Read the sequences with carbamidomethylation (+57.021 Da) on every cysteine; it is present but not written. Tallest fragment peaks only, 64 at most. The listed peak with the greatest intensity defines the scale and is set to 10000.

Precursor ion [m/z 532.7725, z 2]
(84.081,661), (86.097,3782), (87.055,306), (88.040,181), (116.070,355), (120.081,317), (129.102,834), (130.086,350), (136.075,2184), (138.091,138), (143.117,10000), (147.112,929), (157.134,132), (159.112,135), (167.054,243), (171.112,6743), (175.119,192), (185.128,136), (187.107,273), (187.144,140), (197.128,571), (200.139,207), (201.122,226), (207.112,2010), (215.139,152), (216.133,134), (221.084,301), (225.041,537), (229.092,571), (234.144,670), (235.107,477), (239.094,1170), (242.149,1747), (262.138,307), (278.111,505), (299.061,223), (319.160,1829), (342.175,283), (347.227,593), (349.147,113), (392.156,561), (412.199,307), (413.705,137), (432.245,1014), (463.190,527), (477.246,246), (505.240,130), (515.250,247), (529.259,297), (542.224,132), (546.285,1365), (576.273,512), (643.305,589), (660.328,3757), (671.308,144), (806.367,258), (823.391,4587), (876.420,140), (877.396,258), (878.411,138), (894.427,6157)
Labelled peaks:
y1 +K	147.112
y2 +D	262.138
y3 +G	319.160
y4 +I	432.245
y5 +N	546.285
y6 +N	660.328
y7 +Y	823.391
y7(2+)	412.199
y8 +A	894.427
b2 +GL	171.112
b3 +A	242.149
y1-18	129.102
y1-17	130.086
y5-17	529.259
y6-17	643.305
y7-17	806.367
y8-18	876.420
y8-17	877.396
a2	143.117
LA-28 internal	157.134
LA internal	185.128
AY-28 internal	207.112
NN internal	229.092
AY internal	235.107
YN internal	278.111
NNI internal	342.175
AYN internal	349.147
YNN internal	392.156
AYNN internal	463.190
YNNI internal	505.240
immonium K-17	84.081
immonium L/I	86.097
immonium N	87.055
immonium D	88.040
immonium Y	136.075
Call: GLAYNNIGDK, secure
Chemical formula: C46H73N13O16 | Theoretical neutral mass: 1063.5298 Da | Precursor error: +0.6 ppm | Share of listed intensity explained: 87% | Bond coverage: 8 of 9 | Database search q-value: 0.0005 | Protein: Tetratricopeptide repeat-containing protein (SAMN05444388_10337, A0A1M5KDX1) | Position in protein: 130-139 | Residues whose order the peaks leave open: G1-L2

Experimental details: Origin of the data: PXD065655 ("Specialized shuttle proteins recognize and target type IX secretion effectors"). The sample was sourced from Flavobacterium johnsoniae. The sample: strain: CJ1827 (streptomycin-resistant derivative of ATCC 17061); material: cell lysate; medium: Casitone Yeast Extract (CYE); extract: anti-GFP co-immunoprecipitation after DSSO cross-linking. The digesting enzyme was trypsin. Spectra were acquired on Q Exactive Plus. These are deconvoluted peaks, so an ion of higher charge, the precursor included, can appear at its 1+ m/z.